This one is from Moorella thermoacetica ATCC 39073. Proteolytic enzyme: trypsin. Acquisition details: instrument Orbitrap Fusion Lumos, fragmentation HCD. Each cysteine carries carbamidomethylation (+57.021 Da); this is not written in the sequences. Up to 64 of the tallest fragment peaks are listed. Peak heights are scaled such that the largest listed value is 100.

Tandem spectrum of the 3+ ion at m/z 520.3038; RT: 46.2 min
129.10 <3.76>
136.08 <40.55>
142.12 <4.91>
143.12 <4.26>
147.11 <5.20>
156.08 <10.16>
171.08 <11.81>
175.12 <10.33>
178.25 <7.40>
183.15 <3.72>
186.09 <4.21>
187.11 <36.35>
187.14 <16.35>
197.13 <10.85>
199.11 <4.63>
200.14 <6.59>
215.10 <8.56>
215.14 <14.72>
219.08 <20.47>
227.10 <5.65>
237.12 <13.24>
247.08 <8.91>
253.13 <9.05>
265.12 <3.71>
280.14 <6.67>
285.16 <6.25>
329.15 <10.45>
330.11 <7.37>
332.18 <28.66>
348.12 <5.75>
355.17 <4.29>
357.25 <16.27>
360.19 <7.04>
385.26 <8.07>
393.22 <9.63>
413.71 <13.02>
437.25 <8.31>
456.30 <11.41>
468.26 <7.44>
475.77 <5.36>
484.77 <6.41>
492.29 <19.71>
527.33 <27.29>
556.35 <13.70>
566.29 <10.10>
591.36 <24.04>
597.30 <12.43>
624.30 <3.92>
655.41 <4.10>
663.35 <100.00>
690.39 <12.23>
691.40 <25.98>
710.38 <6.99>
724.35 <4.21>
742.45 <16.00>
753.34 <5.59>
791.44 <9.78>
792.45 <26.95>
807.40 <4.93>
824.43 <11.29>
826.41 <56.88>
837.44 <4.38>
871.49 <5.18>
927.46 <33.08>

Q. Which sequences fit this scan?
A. AAHIVVPESVAQPLK
Certainty: confident, 99%

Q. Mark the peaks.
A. 129.10: y(1)-H2O | 147.11: y(1) | 280.14: b(3) | 357.25: y(3) | 393.22: b(4) | 475.77: y(9)-H2O^2 | 484.77: y(9)^2 | 492.29: b(5) | 556.35: y(5) | 591.36: b(6) | 655.41: y(6) | 742.45: y(7) | 871.49: y(8)

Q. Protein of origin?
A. UDP-glucose 4-epimerase (Moth_0673, Q2RKP1), residues 74 to 88; the same sequence is also encoded elsewhere (other genes: 2).

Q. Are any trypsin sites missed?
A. Missed sites: 0.

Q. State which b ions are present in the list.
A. b3, b4, b5 and b6.